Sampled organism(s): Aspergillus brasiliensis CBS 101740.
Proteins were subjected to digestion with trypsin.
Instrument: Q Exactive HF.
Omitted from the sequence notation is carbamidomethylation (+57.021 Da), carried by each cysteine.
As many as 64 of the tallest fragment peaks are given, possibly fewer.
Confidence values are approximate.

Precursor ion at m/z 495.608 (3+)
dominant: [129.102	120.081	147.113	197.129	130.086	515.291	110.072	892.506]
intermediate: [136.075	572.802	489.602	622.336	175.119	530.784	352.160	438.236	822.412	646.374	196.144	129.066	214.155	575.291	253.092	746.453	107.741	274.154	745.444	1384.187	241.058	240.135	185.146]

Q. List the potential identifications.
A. QIVDHFVKELEK
Estimated probability: 0.99

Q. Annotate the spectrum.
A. 147.11 y1, 646.37 y5, 745.44 y6, 892.51 y7, 515.29 y8 2+, 572.80 y9 2+, 622.34 y10 2+, 129.10 y1-H2O, 130.09 y1-NH3, 438.24 b4-H2O, 575.29 b5-H2O, 822.41 b7-NH3, 214.16 a2, 489.60 precursor-H2O 3+, 253.09 int. DH, 352.16 int. VDH, 110.07 immonium H, 120.08 immonium F

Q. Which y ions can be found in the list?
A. y1, y5, y6, y7, y8, y9 and y10.